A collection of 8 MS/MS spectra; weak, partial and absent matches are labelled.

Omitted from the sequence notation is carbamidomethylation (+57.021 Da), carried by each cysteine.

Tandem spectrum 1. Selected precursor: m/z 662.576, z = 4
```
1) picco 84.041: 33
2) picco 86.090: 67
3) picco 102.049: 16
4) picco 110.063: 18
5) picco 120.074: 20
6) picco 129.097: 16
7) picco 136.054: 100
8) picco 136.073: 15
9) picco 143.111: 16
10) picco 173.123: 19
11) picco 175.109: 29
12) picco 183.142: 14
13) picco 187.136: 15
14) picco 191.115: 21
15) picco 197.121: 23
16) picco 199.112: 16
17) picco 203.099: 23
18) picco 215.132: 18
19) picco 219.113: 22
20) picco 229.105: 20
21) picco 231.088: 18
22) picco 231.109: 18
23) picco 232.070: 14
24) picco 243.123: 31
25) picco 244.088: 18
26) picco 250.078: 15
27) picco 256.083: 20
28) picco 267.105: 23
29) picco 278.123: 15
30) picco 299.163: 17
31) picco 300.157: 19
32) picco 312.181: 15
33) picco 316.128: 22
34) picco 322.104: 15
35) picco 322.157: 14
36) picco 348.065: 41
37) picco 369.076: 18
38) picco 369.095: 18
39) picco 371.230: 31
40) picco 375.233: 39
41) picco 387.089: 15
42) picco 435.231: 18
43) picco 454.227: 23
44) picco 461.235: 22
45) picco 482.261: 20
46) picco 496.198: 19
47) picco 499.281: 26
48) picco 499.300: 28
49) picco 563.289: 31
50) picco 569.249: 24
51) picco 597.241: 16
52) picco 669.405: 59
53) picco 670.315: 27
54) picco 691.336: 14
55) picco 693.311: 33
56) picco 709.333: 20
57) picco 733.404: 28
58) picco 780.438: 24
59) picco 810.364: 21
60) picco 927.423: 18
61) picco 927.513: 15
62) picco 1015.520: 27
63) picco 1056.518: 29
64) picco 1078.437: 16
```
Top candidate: TPINEDGTVEIITEGSEEGLQIM[Oxidation]R, 60%
Annotation:
```
1) picco 84.041: 33 ?
2) picco 86.090: 67 ?
3) picco 102.049: 16 ?
4) picco 110.063: 18 ?
5) picco 120.074: 20 ?
6) picco 129.097: 16 ?
7) picco 136.054: 100 ?
8) picco 136.073: 15 ?
9) picco 143.111: 16 ?
10) picco 173.123: 19 ?
11) picco 175.109: 29 ?
12) picco 183.142: 14 ?
13) picco 187.136: 15 ?
14) picco 191.115: 21 ?
15) picco 197.121: 23 ?
16) picco 199.112: 16 ?
17) picco 203.099: 23 ?
18) picco 215.132: 18 ?
19) picco 219.113: 22 ?
20) picco 229.105: 20 ?
21) picco 231.088: 18 ?
22) picco 231.109: 18 ?
23) picco 232.070: 14 ?
24) picco 243.123: 31 ?
25) picco 244.088: 18 ?
26) picco 250.078: 15 ?
27) picco 256.083: 20 ?
28) picco 267.105: 23 ?
29) picco 278.123: 15 ?
30) picco 299.163: 17 ?
31) picco 300.157: 19 ?
32) picco 312.181: 15 ?
33) picco 316.128: 22 ?
34) picco 322.104: 15 ?
35) picco 322.157: 14 y2
36) picco 348.065: 41 ?
37) picco 369.076: 18 ?
38) picco 369.095: 18 ?
39) picco 371.230: 31 ?
40) picco 375.233: 39 ?
41) picco 387.089: 15 ?
42) picco 435.231: 18 y3
43) picco 454.227: 23 ?
44) picco 461.235: 22 ?
45) picco 482.261: 20 ?
46) picco 496.198: 19 ?
47) picco 499.281: 26 ?
48) picco 499.300: 28 y4-CH4SO
49) picco 563.289: 31 y4
50) picco 569.249: 24 ?
51) picco 597.241: 16 ?
52) picco 669.405: 59 y6-CH4SO
53) picco 670.315: 27 b6
54) picco 691.336: 14 ?
55) picco 693.311: 33 ?
56) picco 709.333: 20 ?
57) picco 733.404: 28 y6
58) picco 780.438: 24 ?
59) picco 810.364: 21 b8-H2O
60) picco 927.423: 18 ?
61) picco 927.513: 15 ?
62) picco 1015.520: 27 ?
63) picco 1056.518: 29 ?
64) picco 1078.437: 16 ?
```

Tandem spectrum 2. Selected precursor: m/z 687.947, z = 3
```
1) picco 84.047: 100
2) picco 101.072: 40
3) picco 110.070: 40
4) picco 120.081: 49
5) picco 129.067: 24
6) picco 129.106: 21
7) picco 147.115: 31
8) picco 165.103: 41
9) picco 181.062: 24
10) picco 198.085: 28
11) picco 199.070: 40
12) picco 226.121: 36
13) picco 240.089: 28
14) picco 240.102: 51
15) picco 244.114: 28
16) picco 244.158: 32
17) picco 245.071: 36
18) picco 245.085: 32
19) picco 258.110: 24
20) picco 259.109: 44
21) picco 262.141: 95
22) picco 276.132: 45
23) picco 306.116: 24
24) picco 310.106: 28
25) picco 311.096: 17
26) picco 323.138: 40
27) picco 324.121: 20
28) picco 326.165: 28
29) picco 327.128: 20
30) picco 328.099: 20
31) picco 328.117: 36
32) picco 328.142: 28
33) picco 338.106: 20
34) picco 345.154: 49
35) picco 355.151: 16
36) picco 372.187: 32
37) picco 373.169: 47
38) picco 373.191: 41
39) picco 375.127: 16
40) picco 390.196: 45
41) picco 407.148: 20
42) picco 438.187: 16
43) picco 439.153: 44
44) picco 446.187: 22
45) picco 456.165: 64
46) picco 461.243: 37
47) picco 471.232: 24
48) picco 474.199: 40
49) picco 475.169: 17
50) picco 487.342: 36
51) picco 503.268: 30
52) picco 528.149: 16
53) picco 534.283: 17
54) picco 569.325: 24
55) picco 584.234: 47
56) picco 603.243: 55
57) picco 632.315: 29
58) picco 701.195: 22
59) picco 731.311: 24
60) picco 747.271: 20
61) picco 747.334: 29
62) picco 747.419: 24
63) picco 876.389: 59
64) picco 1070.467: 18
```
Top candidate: FQS[Phospho]EEQQQTEDELQDK, 65%; or FQSEEQQQT[Phospho]EDELQDK, 35%
These differ only in where the modification sits.
From protein: Beta-casein (CSN2, P02666)
Annotation under the best match:
```
1) picco 84.047: 100 ?
2) picco 101.072: 40 ?
3) picco 110.070: 40 ?
4) picco 120.081: 49 imm(F)
5) picco 129.067: 24 ?
6) picco 129.106: 21 ?
7) picco 147.115: 31 y1
8) picco 165.103: 41 ?
9) picco 181.062: 24 ?
10) picco 198.085: 28 ?
11) picco 199.070: 40 ?
12) picco 226.121: 36 ?
13) picco 240.089: 28 ?
14) picco 240.102: 51 ?
15) picco 244.114: 28 ?
16) picco 244.158: 32 ?
17) picco 245.071: 36 ?
18) picco 245.085: 32 ?
19) picco 258.110: 24 ?
20) picco 259.109: 44 b2-NH3
21) picco 262.141: 95 y2
22) picco 276.132: 45 b2
23) picco 306.116: 24 ?
24) picco 310.106: 28 ?
25) picco 311.096: 17 ?
26) picco 323.138: 40 ?
27) picco 324.121: 20 ?
28) picco 326.165: 28 ?
29) picco 327.128: 20 ?
30) picco 328.099: 20 ?
31) picco 328.117: 36 ?
32) picco 328.142: 28 ?
33) picco 338.106: 20 ?
34) picco 345.154: 49 b3-H3PO4
35) picco 355.151: 16 ?
36) picco 372.187: 32 y3-H2O
37) picco 373.169: 47 y3-NH3
38) picco 373.191: 41 ?
39) picco 375.127: 16 ?
40) picco 390.196: 45 y3
41) picco 407.148: 20 ?
42) picco 438.187: 16 ?
43) picco 439.153: 44 ?
44) picco 446.187: 22 ?
45) picco 456.165: 64 ?
46) picco 461.243: 37 ?
47) picco 471.232: 24 ?
48) picco 474.199: 40 b4-H3PO4
49) picco 475.169: 17 ?
50) picco 487.342: 36 ?
51) picco 503.268: 30 ?
52) picco 528.149: 16 ?
53) picco 534.283: 17 ?
54) picco 569.325: 24 ?
55) picco 584.234: 47 ?
56) picco 603.243: 55 b5-H3PO4
57) picco 632.315: 29 y5
58) picco 701.195: 22 ?
59) picco 731.311: 24 b6-H3PO4
60) picco 747.271: 20 ?
61) picco 747.334: 29 y6
62) picco 747.419: 24 ?
63) picco 876.389: 59 y7
64) picco 1070.467: 18 ?
```

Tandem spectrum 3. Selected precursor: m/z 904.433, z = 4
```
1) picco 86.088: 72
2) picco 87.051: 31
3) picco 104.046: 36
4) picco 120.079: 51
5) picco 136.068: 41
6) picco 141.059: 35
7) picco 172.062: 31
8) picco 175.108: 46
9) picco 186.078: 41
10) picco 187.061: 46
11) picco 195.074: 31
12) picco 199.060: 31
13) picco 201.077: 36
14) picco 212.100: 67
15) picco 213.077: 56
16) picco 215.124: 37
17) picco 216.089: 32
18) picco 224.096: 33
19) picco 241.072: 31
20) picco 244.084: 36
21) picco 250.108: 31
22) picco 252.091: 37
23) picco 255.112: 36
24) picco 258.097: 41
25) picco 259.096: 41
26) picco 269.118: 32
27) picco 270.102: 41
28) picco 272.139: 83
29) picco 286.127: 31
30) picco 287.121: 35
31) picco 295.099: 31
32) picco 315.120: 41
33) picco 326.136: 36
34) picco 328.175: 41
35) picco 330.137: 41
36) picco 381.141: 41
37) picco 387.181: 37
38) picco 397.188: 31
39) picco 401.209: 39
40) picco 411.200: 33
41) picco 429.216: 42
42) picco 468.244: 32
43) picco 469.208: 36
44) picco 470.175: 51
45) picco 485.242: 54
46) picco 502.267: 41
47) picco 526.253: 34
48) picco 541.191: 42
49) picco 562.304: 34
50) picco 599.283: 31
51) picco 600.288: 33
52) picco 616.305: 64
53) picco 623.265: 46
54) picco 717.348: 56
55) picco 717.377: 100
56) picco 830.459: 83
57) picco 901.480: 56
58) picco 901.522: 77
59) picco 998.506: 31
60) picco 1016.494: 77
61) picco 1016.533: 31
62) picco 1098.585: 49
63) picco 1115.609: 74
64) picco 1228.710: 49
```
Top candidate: GGAEENYDELRYEGFGPNGSMIIVDALTNNVNR, 60%
Annotation:
```
1) picco 86.088: 72 ?
2) picco 87.051: 31 ?
3) picco 104.046: 36 ?
4) picco 120.079: 51 imm(F)
5) picco 136.068: 41 ?
6) picco 141.059: 35 ?
7) picco 172.062: 31 ?
8) picco 175.108: 46 ?
9) picco 186.078: 41 ?
10) picco 187.061: 46 ?
11) picco 195.074: 31 ?
12) picco 199.060: 31 ?
13) picco 201.077: 36 ?
14) picco 212.100: 67 ?
15) picco 213.077: 56 ?
16) picco 215.124: 37 ?
17) picco 216.089: 32 ?
18) picco 224.096: 33 ?
19) picco 241.072: 31 ?
20) picco 244.084: 36 ?
21) picco 250.108: 31 ?
22) picco 252.091: 37 ?
23) picco 255.112: 36 ?
24) picco 258.097: 41 ?
25) picco 259.096: 41 ?
26) picco 269.118: 32 ?
27) picco 270.102: 41 ?
28) picco 272.139: 83 y2-NH3
29) picco 286.127: 31 ?
30) picco 287.121: 35 ?
31) picco 295.099: 31 ?
32) picco 315.120: 41 ?
33) picco 326.136: 36 ?
34) picco 328.175: 41 ?
35) picco 330.137: 41 int(TNN)
36) picco 381.141: 41 ?
37) picco 387.181: 37 ?
38) picco 397.188: 31 ?
39) picco 401.209: 39 ?
40) picco 411.200: 33 ?
41) picco 429.216: 42 ?
42) picco 468.244: 32 ?
43) picco 469.208: 36 ?
44) picco 470.175: 51 ?
45) picco 485.242: 54 y4-NH3
46) picco 502.267: 41 y4
47) picco 526.253: 34 ?
48) picco 541.191: 42 b6-NH3
49) picco 562.304: 34 ?
50) picco 599.283: 31 y5-NH3
51) picco 600.288: 33 ?
52) picco 616.305: 64 y5
53) picco 623.265: 46 ?
54) picco 717.348: 56 ?
55) picco 717.377: 100 y6
56) picco 830.459: 83 y7
57) picco 901.480: 56 y8
58) picco 901.522: 77 ?
59) picco 998.506: 31 y9-H2O
60) picco 1016.494: 77 y9
61) picco 1016.533: 31 y19²⁺
62) picco 1098.585: 49 ?
63) picco 1115.609: 74 ?
64) picco 1228.710: 49 ?
```

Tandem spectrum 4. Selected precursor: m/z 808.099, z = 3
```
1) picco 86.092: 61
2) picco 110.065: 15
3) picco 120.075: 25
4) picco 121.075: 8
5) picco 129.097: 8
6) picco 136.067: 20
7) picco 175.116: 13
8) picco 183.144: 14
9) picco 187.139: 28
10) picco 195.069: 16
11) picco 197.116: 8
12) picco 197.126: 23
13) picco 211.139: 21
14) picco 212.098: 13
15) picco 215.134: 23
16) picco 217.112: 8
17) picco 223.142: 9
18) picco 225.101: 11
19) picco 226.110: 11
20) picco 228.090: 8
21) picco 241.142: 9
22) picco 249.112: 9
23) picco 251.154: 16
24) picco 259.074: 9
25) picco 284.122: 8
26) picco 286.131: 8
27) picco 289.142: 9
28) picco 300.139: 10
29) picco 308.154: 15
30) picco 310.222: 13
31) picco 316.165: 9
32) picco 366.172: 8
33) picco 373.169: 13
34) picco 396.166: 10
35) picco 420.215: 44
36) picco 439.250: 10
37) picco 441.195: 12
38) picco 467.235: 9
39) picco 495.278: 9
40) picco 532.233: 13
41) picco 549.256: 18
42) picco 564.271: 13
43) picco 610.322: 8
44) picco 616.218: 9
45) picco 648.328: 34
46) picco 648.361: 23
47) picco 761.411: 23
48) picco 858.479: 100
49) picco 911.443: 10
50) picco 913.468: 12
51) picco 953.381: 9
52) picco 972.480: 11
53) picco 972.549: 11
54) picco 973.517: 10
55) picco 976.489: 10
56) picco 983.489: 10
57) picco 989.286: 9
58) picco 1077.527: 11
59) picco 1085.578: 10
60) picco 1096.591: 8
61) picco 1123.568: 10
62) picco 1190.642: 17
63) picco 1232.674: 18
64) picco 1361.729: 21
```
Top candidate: ITLANNPSHLEFINPIVEGSTR, 90%
Chemical formula: C107H172N30O34
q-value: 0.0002
From protein: 2-oxoglutarate dehydrogenase E1 component (odhA, P23129)
Annotation:
```
1) picco 86.092: 61 ?
2) picco 110.065: 15 ?
3) picco 120.075: 25 ?
4) picco 121.075: 8 ?
5) picco 129.097: 8 ?
6) picco 136.067: 20 ?
7) picco 175.116: 13 y1
8) picco 183.144: 14 ?
9) picco 187.139: 28 a2
10) picco 195.069: 16 ?
11) picco 197.116: 8 ?
12) picco 197.126: 23 b2-H2O
13) picco 211.139: 21 ?
14) picco 212.098: 13 ?
15) picco 215.134: 23 b2
16) picco 217.112: 8 ?
17) picco 223.142: 9 ?
18) picco 225.101: 11 ?
19) picco 226.110: 11 ?
20) picco 228.090: 8 ?
21) picco 241.142: 9 ?
22) picco 249.112: 9 ?
23) picco 251.154: 16 ?
24) picco 259.074: 9 ?
25) picco 284.122: 8 ?
26) picco 286.131: 8 ?
27) picco 289.142: 9 ?
28) picco 300.139: 10 ?
29) picco 308.154: 15 ?
30) picco 310.222: 13 ?
31) picco 316.165: 9 ?
32) picco 366.172: 8 ?
33) picco 373.169: 13 int(VEGS)
34) picco 396.166: 10 ?
35) picco 420.215: 44 y4
36) picco 439.250: 10 int(PIVE)
37) picco 441.195: 12 ?
38) picco 467.235: 9 ?
39) picco 495.278: 9 ?
40) picco 532.233: 13 y5-NH3
41) picco 549.256: 18 y5
42) picco 564.271: 13 int(PSHLE)
43) picco 610.322: 8 b6-NH3
44) picco 616.218: 9 ?
45) picco 648.328: 34 y6
46) picco 648.361: 23 ?
47) picco 761.411: 23 y7
48) picco 858.479: 100 y8
49) picco 911.443: 10 ?
50) picco 913.468: 12 ?
51) picco 953.381: 9 ?
52) picco 972.480: 11 ?
53) picco 972.549: 11 ?
54) picco 973.517: 10 ?
55) picco 976.489: 10 ?
56) picco 983.489: 10 ?
57) picco 989.286: 9 ?
58) picco 1077.527: 11 ?
59) picco 1085.578: 10 y10
60) picco 1096.591: 8 ?
61) picco 1123.568: 10 ?
62) picco 1190.642: 17 ?
63) picco 1232.674: 18 y11
64) picco 1361.729: 21 y12
```

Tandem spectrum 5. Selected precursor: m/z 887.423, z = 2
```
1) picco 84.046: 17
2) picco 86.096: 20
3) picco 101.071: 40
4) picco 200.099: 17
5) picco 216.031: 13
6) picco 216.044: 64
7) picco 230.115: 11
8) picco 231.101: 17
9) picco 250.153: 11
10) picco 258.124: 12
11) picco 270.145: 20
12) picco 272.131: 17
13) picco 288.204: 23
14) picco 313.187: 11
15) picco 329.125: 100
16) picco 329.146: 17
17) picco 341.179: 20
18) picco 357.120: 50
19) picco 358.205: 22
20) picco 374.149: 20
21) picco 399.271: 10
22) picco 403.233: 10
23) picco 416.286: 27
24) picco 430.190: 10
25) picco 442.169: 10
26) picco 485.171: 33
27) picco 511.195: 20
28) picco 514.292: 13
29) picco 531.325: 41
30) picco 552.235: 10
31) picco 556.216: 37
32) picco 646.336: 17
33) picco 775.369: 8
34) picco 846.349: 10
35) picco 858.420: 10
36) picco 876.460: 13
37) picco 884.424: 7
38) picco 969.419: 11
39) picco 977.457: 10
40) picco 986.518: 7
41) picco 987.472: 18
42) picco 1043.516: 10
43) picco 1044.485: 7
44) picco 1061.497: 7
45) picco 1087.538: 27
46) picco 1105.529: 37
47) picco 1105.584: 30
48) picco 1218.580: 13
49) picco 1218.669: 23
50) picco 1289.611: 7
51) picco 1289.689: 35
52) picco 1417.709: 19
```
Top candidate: Y[Phospho]IQAITQTEDDRIK, 90%
Chemical formula: C73H121N20O29P
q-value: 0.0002
From protein: Uncharacterized protein YvyG (yvyG, P39808)
Annotation:
```
1) picco 84.046: 17 imm(E-H2O)
2) picco 86.096: 20 imm(L/I)
3) picco 101.071: 40 imm(Q)
4) picco 200.099: 17 ?
5) picco 216.031: 13 ?
6) picco 216.044: 64 a1
7) picco 230.115: 11 int(TQ)
8) picco 231.101: 17 ?
9) picco 250.153: 11 ?
10) picco 258.124: 12 ?
11) picco 270.145: 20 ?
12) picco 272.131: 17 ?
13) picco 288.204: 23 ?
14) picco 313.187: 11 int(IQA)
15) picco 329.125: 100 a2
16) picco 329.146: 17 ?
17) picco 341.179: 20 ?
18) picco 357.120: 50 b2
19) picco 358.205: 22 ?
20) picco 374.149: 20 ?
21) picco 399.271: 10 y3-NH3
22) picco 403.233: 10 ?
23) picco 416.286: 27 ?
24) picco 430.190: 10 ?
25) picco 442.169: 10 ?
26) picco 485.171: 33 b3
27) picco 511.195: 20 ?
28) picco 514.292: 13 y4-NH3
29) picco 531.325: 41 y4
30) picco 552.235: 10 ?
31) picco 556.216: 37 b4
32) picco 646.336: 17 ?
33) picco 775.369: 8 ?
34) picco 846.349: 10 ?
35) picco 858.420: 10 y7-H2O
36) picco 876.460: 13 ?
37) picco 884.424: 7 ?
38) picco 969.419: 11 ?
39) picco 977.457: 10 ?
40) picco 986.518: 7 ?
41) picco 987.472: 18 y8-NH3
42) picco 1043.516: 10 ?
43) picco 1044.485: 7 ?
44) picco 1061.497: 7 ?
45) picco 1087.538: 27 y9-H2O
46) picco 1105.529: 37 y9
47) picco 1105.584: 30 ?
48) picco 1218.580: 13 ?
49) picco 1218.669: 23 ?
50) picco 1289.611: 7 ?
51) picco 1289.689: 35 y11
52) picco 1417.709: 19 y12
```

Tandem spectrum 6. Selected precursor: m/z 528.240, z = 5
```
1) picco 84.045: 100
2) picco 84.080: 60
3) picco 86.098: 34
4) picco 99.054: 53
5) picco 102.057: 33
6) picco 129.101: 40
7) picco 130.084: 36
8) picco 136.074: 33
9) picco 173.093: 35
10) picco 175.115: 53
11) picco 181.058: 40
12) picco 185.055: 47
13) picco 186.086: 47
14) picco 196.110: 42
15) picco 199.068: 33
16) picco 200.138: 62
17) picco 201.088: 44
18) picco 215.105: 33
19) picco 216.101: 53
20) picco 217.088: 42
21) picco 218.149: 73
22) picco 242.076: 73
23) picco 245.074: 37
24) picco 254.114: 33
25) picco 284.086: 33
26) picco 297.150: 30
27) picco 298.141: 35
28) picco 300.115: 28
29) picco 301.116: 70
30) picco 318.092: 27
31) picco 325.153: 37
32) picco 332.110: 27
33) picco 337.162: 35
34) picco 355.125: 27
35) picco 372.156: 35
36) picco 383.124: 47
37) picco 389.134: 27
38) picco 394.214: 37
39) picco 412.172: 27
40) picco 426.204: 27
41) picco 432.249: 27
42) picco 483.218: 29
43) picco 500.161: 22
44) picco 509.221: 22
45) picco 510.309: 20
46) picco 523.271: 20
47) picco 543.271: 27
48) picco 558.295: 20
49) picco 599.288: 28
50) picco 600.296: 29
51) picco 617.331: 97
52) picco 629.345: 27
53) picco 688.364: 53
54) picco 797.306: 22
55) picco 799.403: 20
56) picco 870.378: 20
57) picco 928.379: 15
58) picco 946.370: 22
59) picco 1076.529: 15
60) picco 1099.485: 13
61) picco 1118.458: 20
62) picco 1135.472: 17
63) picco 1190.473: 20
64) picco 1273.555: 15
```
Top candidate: GSDESDDAKTEAQVQSTAEAGQDVAK, 60%
Annotation:
```
1) picco 84.045: 100 imm(E-H2O)
2) picco 84.080: 60 imm(K-NH3)
3) picco 86.098: 34 ?
4) picco 99.054: 53 ?
5) picco 102.057: 33 imm(E)
6) picco 129.101: 40 ?
7) picco 130.084: 36 y1-NH3
8) picco 136.074: 33 ?
9) picco 173.093: 35 ?
10) picco 175.115: 53 ?
11) picco 181.058: 40 ?
12) picco 185.055: 47 ?
13) picco 186.086: 47 ?
14) picco 196.110: 42 ?
15) picco 199.068: 33 ?
16) picco 200.138: 62 ?
17) picco 201.088: 44 ?
18) picco 215.105: 33 ?
19) picco 216.101: 53 ?
20) picco 217.088: 42 ?
21) picco 218.149: 73 y2
22) picco 242.076: 73 b3-H2O
23) picco 245.074: 37 ?
24) picco 254.114: 33 ?
25) picco 284.086: 33 ?
26) picco 297.150: 30 ?
27) picco 298.141: 35 ?
28) picco 300.115: 28 ?
29) picco 301.116: 70 int(GQD)
30) picco 318.092: 27 ?
31) picco 325.153: 37 ?
32) picco 332.110: 27 int(SDE)
33) picco 337.162: 35 ?
34) picco 355.125: 27 ?
35) picco 372.156: 35 int(AGQD)
36) picco 383.124: 47 ?
37) picco 389.134: 27 b4
38) picco 394.214: 37 ?
39) picco 412.172: 27 ?
40) picco 426.204: 27 ?
41) picco 432.249: 27 y4
42) picco 483.218: 29 ?
43) picco 500.161: 22 ?
44) picco 509.221: 22 ?
45) picco 510.309: 20 ?
46) picco 523.271: 20 ?
47) picco 543.271: 27 ?
48) picco 558.295: 20 ?
49) picco 599.288: 28 ?
50) picco 600.296: 29 y6-NH3
51) picco 617.331: 97 y6
52) picco 629.345: 27 ?
53) picco 688.364: 53 y7
54) picco 797.306: 22 ?
55) picco 799.403: 20 y8-H2O
56) picco 870.378: 20 ?
57) picco 928.379: 15 ?
58) picco 946.370: 22 ?
59) picco 1076.529: 15 y11
60) picco 1099.485: 13 ?
61) picco 1118.458: 20 ?
62) picco 1135.472: 17 ?
63) picco 1190.473: 20 ?
64) picco 1273.555: 15 ?
```

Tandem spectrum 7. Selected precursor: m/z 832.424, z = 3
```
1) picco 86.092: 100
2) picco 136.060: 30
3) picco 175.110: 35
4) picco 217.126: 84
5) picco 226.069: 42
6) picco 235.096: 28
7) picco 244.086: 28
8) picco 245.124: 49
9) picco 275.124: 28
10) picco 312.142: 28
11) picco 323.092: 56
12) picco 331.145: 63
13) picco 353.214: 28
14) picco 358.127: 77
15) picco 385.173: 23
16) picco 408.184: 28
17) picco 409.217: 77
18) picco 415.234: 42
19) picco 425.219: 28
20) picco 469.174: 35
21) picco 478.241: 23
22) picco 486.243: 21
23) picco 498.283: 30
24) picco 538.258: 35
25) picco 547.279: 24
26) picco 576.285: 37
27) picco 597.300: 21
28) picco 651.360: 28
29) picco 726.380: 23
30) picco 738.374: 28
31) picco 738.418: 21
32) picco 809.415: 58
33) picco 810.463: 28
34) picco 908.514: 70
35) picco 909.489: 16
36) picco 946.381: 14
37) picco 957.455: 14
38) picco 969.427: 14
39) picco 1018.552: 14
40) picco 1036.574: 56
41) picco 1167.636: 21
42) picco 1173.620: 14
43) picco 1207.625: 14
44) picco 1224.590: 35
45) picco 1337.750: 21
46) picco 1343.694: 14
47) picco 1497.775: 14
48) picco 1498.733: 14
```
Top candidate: ENNIPFLGICLGMQVASIEYAR, 60%
Annotation:
```
1) picco 86.092: 100 ?
2) picco 136.060: 30 ?
3) picco 175.110: 35 ?
4) picco 217.126: 84 ?
5) picco 226.069: 42 ?
6) picco 235.096: 28 ?
7) picco 244.086: 28 ?
8) picco 245.124: 49 ?
9) picco 275.124: 28 ?
10) picco 312.142: 28 ?
11) picco 323.092: 56 ?
12) picco 331.145: 63 ?
13) picco 353.214: 28 ?
14) picco 358.127: 77 ?
15) picco 385.173: 23 ?
16) picco 408.184: 28 ?
17) picco 409.217: 77 y3
18) picco 415.234: 42 ?
19) picco 425.219: 28 ?
20) picco 469.174: 35 ?
21) picco 478.241: 23 ?
22) picco 486.243: 21 ?
23) picco 498.283: 30 ?
24) picco 538.258: 35 y4
25) picco 547.279: 24 ?
26) picco 576.285: 37 ?
27) picco 597.300: 21 ?
28) picco 651.360: 28 ?
29) picco 726.380: 23 ?
30) picco 738.374: 28 y6
31) picco 738.418: 21 ?
32) picco 809.415: 58 y7
33) picco 810.463: 28 ?
34) picco 908.514: 70 ?
35) picco 909.489: 16 ?
36) picco 946.381: 14 ?
37) picco 957.455: 14 ?
38) picco 969.427: 14 ?
39) picco 1018.552: 14 ?
40) picco 1036.574: 56 ?
41) picco 1167.636: 21 ?
42) picco 1173.620: 14 ?
43) picco 1207.625: 14 ?
44) picco 1224.590: 35 y11
45) picco 1337.750: 21 ?
46) picco 1343.694: 14 ?
47) picco 1497.775: 14 ?
48) picco 1498.733: 14 ?
```

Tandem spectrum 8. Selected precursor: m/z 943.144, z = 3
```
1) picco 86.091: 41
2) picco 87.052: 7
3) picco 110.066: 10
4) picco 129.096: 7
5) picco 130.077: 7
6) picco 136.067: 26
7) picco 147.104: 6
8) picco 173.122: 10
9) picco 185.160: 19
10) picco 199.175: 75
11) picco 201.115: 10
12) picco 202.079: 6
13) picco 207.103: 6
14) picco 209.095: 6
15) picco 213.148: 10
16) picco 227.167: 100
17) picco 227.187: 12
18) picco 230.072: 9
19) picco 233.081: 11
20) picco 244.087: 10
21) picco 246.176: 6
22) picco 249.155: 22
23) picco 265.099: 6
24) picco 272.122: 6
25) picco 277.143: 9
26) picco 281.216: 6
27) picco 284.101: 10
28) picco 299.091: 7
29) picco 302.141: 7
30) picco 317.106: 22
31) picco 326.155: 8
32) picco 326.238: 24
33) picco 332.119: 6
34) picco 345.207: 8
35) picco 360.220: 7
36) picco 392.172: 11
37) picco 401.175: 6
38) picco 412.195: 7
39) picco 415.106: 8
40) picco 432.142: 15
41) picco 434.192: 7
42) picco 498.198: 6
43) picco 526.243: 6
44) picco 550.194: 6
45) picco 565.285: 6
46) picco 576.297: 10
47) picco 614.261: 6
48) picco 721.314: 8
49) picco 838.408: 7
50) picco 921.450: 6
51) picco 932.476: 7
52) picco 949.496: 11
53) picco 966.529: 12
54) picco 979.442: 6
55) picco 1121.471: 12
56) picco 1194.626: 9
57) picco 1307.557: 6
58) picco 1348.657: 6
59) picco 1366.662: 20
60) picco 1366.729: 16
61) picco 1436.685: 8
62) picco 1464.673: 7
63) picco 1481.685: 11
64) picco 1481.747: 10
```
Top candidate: LIVLYDSNDISLDGDLDRSFSENVK, 90%
Chemical formula: C123H195N31O45
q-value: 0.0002
From protein: Transketolase (tkt, P45694)
Annotation:
```
1) picco 86.091: 41 ?
2) picco 87.052: 7 ?
3) picco 110.066: 10 ?
4) picco 129.096: 7 ?
5) picco 130.077: 7 ?
6) picco 136.067: 26 ?
7) picco 147.104: 6 ?
8) picco 173.122: 10 ?
9) picco 185.160: 19 ?
10) picco 199.175: 75 ?
11) picco 201.115: 10 ?
12) picco 202.079: 6 ?
13) picco 207.103: 6 ?
14) picco 209.095: 6 ?
15) picco 213.148: 10 ?
16) picco 227.167: 100 ?
17) picco 227.187: 12 ?
18) picco 230.072: 9 ?
19) picco 233.081: 11 ?
20) picco 244.087: 10 ?
21) picco 246.176: 6 y2
22) picco 249.155: 22 ?
23) picco 265.099: 6 ?
24) picco 272.122: 6 ?
25) picco 277.143: 9 ?
26) picco 281.216: 6 ?
27) picco 284.101: 10 ?
28) picco 299.091: 7 ?
29) picco 302.141: 7 ?
30) picco 317.106: 22 ?
31) picco 326.155: 8 ?
32) picco 326.238: 24 b3
33) picco 332.119: 6 ?
34) picco 345.207: 8 ?
35) picco 360.220: 7 y3
36) picco 392.172: 11 ?
37) picco 401.175: 6 ?
38) picco 412.195: 7 ?
39) picco 415.106: 8 ?
40) picco 432.142: 15 ?
41) picco 434.192: 7 ?
42) picco 498.198: 6 ?
43) picco 526.243: 6 ?
44) picco 550.194: 6 ?
45) picco 565.285: 6 ?
46) picco 576.297: 10 y5
47) picco 614.261: 6 ?
48) picco 721.314: 8 ?
49) picco 838.408: 7 ?
50) picco 921.450: 6 ?
51) picco 932.476: 7 ?
52) picco 949.496: 11 ?
53) picco 966.529: 12 ?
54) picco 979.442: 6 ?
55) picco 1121.471: 12 ?
56) picco 1194.626: 9 y10
57) picco 1307.557: 6 ?
58) picco 1348.657: 6 y12-H2O
59) picco 1366.662: 20 y12
60) picco 1366.729: 16 ?
61) picco 1436.685: 8 ?
62) picco 1464.673: 7 y13-NH3
63) picco 1481.685: 11 y13
64) picco 1481.747: 10 ?
```

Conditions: Derived from Bacillus subtilis. Sample conditions: extract: phosphopeptide enrichment. Proteolysis: trypsin. Instrument used: TripleTOF 5600.